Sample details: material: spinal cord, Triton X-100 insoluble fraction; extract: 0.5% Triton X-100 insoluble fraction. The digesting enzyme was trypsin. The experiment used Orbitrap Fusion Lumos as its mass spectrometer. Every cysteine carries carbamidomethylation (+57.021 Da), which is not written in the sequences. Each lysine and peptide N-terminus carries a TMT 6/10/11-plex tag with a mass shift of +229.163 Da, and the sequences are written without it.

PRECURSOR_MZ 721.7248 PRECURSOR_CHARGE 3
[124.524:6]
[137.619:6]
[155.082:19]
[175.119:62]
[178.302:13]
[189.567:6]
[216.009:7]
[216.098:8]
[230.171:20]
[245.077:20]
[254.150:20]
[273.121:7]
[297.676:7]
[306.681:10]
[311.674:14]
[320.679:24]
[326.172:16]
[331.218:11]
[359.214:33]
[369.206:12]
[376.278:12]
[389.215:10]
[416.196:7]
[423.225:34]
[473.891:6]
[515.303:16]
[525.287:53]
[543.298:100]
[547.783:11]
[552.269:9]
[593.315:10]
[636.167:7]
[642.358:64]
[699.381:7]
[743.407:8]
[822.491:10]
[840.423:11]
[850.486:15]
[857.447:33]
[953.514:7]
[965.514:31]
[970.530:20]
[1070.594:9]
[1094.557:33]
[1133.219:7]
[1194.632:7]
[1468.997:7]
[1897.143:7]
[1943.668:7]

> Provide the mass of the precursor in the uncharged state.
A neutral mass of 2162.153 Da follows from (m/z − 1.00728) × 3.

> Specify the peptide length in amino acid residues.
Peptide length = 18 residues.

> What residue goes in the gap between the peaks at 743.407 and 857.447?
Peak-to-peak difference 114.040; matches asparagine (N), residue mass 114.043.

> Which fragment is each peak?
175.119 = y1, 389.215 = y3, 642.358 = y6, 743.407 = y7, 857.447 = y8, 970.530 = y9, 359.214 = b1, 543.298 = b3, 850.486 = b6, 965.514 = b7, 1094.557 = b8, 273.121 = y2-17, 840.423 = y8-17, 953.514 = y9-17, 525.287 = b3-18, 331.218 = a1, 515.303 = a3, 822.491 = a6, 155.082 = int. PG, 216.098 = int. NT, 245.077 = int. DE, 254.150 = int. PGV, 326.172 = int. PID, 423.225 = int. PPID, 552.269 = int. PPIDE, 230.171 = tag ion

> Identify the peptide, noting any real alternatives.
EPSPPIDEVINTPGVVDR (confidence 99%)